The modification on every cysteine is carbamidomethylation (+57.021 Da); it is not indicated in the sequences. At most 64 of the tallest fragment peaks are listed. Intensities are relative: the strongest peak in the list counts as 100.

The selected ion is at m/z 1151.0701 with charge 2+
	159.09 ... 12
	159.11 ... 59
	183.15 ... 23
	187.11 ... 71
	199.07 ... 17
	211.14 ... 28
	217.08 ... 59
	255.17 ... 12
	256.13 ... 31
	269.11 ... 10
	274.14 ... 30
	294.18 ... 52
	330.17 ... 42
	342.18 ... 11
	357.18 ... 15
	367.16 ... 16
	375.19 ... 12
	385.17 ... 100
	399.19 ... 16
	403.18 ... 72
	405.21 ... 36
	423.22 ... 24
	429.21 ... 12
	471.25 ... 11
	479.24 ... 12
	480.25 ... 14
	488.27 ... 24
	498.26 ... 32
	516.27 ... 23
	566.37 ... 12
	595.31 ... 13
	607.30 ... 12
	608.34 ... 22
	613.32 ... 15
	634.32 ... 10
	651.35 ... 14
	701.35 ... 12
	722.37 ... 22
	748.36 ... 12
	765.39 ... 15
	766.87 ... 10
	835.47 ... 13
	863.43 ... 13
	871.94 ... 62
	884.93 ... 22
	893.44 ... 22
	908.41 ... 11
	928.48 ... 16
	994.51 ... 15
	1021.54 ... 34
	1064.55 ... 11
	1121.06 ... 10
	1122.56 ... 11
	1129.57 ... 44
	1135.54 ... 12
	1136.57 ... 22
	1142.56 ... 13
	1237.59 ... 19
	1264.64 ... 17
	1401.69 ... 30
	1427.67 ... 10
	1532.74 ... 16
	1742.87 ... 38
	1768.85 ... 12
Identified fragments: -
Peptide candidates: unassigned
Observed mass: 2300.126 Da

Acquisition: The peptides come from proteins digested with trypsin. Instrument and fragmentation method: Q Exactive HF, HCD.